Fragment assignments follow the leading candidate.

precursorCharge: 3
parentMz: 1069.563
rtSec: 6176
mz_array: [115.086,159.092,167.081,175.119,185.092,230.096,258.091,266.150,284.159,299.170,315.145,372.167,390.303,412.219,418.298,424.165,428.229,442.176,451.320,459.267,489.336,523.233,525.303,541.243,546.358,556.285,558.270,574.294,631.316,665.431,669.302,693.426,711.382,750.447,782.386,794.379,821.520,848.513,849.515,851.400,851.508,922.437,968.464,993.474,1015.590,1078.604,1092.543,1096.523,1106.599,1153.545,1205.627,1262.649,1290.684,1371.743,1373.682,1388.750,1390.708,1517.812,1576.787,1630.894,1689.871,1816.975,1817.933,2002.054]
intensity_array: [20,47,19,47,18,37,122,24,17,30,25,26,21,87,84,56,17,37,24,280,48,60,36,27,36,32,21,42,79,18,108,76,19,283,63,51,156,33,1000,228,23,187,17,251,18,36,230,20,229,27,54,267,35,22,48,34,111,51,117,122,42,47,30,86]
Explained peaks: y1 +R = 175.119 | y4 +GQV = 459.267 | y5 +N[Deamidated] = 574.294 | y6 +G = 631.316 | y7 +Y = 794.379 | y8 +G = 851.400 | y9 +A = 922.437 | y10 +A = 993.474 | y11 +V = 1092.543 | y12 +I = 1205.627 | y13 +G = 1262.649 | y14 +Q = 1390.708 | y15 +W = 1576.787 | y16 +L = 1689.871 | y17 +Q = 1817.933 | b1 +[TMTpro]-I = 418.298 | b2 +A = 489.336 | b3 +G = 546.358 | b4 +F = 693.426 | b5 +G = 750.447 | b6 +V = 849.515 | b8 +PC[Carbamidomethyl] = 1106.599 | b10 +PS = 1290.684 | b12 +VQ = 1517.812 | b13 +L = 1630.894 | b14 +W = 1816.975 | b16 +QG = 2002.054 | y14-NH3 = 1373.682 | b11-H2O = 1371.743 | a1 = 390.303 | a4 = 665.431 | a6 = 821.520 | a8 = 1078.604 | int(PS-H2O) = 167.081 | int(PS) = 185.092 | int(PC[Carbamidomethyl]-CO) = 230.096 | int(PC[Carbamidomethyl]) = 258.091 | int(PSV-H2O) = 266.150 | int(PSV) = 284.159 | int(QGI) = 299.170 | int(WQ) = 315.145 | int(WQG) = 372.167 | int(PSVQ) = 412.219 | int(QLW) = 428.229 | int(PC[Carbamidomethyl]PS) = 442.176 | int(PSVQL) = 525.303 | int(PC[Carbamidomethyl]PSV) = 541.243 | int(QLWQ) = 556.285 | int(PC[Carbamidomethyl]PSVQ) = 669.302 | int(PSVQLW) = 711.382 | W immonium = 159.092
Suggested sequence: [TMTpro]-IAGFGVPC[Carbamidomethyl]PSVQLWQGIVAAGYGN[Deamidated]GQVR, 99%
Chemical formula: C139[13C]7H225N37[15N]2O40S | Monoisotopic mass: 3205.6667 Da | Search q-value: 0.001 | Precursor neutral mass: 3205.667 Da

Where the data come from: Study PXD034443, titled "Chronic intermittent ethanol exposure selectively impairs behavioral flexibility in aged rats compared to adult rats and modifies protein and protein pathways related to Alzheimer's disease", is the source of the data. Sample species: Rattus norvegicus. Sample details: material: hippocampus; time: aged (70 weeks old at start); tmt mix: ethanol gavage and water gavage rats; fraction: 20. Peptides were produced with trypsin as the protease. These spectra were measured on Q Exactive HF.